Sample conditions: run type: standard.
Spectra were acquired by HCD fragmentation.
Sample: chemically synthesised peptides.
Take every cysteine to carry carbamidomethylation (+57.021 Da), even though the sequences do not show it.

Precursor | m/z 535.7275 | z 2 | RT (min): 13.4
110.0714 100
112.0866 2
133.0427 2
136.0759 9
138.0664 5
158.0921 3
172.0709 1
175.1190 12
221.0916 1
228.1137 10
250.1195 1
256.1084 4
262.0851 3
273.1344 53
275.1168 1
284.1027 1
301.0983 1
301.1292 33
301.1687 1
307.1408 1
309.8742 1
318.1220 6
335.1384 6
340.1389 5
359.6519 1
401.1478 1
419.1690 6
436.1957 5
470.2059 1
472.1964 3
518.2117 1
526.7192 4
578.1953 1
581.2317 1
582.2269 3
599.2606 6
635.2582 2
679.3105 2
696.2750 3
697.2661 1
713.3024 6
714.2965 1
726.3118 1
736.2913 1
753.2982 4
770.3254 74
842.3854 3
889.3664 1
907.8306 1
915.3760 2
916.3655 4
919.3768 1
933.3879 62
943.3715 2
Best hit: HYGNYTCR
P(correct): 99%
Mods: only the fixed ones
Chemical formula: C45H63N15O14S
Monoisotopic mass: 1069.4400 Da
Cleavages seen: 6 of 7
Measured neutral mass: 1069.440 Da
Fragment annotation:
110.0714 100 Imm-H
112.0866 2 Imm-R-17
133.0427 2 Imm-C(cam)
136.0759 9 Imm-Y
138.0664 5 unassigned
158.0921 3 y1-17
172.0709 1 internal GN
175.1190 12 y1
221.0916 1 internal YG
228.1137 10 unassigned
250.1195 1 unassigned
256.1084 4 unassigned
262.0851 3 internal TC
273.1344 53 a2
275.1168 1 unassigned
284.1027 1 unassigned
301.0983 1 unassigned
301.1292 33 b2
301.1687 1 unassigned
307.1408 1 unassigned
309.8742 1 unassigned
318.1220 6 y2-17
335.1384 6 unassigned
340.1389 5 b3-18
359.6519 1 b6-18(2+)
401.1478 1 unassigned
419.1690 6 y3-17
436.1957 5 y3
470.2059 1 unassigned
472.1964 3 b4
518.2117 1 unassigned
526.7192 4 parent-18(2+)
578.1953 1 unassigned
581.2317 1 unassigned
582.2269 3 unassigned
599.2606 6 y4
635.2582 2 b5
679.3105 2 unassigned
696.2750 3 y5-17
697.2661 1 unassigned
713.3024 6 y5
714.2965 1 unassigned
726.3118 1 unassigned
736.2913 1 unassigned
753.2982 4 y6-17
770.3254 74 y6
842.3854 3 unassigned
889.3664 1 unassigned
907.8306 1 unassigned
915.3760 2 y7-18
916.3655 4 y7-17
919.3768 1 unassigned
933.3879 62 y7
943.3715 2 unassigned